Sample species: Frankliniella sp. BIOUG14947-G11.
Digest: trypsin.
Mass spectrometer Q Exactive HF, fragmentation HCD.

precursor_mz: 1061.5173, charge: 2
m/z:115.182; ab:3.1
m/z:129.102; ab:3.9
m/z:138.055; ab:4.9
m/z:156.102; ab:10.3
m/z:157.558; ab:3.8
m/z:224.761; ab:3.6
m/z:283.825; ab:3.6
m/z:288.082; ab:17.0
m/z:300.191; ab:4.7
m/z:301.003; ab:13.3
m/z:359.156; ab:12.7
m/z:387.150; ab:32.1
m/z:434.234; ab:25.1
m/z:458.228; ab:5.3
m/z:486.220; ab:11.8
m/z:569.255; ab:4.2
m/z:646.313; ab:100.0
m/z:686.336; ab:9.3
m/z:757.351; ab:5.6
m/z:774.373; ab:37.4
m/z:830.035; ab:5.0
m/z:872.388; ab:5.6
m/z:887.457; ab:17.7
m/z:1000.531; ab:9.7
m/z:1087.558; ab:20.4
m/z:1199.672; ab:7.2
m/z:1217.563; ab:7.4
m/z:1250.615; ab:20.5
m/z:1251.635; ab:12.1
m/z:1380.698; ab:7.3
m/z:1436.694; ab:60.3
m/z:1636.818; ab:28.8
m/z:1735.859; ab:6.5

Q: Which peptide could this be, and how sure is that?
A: DGDVVK(lac)GEYSLLQPDGTTR
Assignment confidence: 85%

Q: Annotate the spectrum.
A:
  434.234 y4
  646.313 y6
  774.373 y7
  887.457 y8
  1000.531 y9
  1087.558 y10
  1250.615 y11
  1436.694 y13
  1636.818 y14
  1735.859 y15
  288.082 b3
  387.150 b4
  486.220 b5
  686.336 b6
  872.388 b8
  757.351 y7-NH3
  1217.563 b11-H2O
  359.156 a4
  300.191 internal-VK(lac)

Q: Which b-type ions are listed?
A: b3, b4, b5, b6 and b8.

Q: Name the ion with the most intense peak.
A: The ion observed at m/z 646.313 is y6. It represents the last 6 residues (PDGTTR), charge 1+.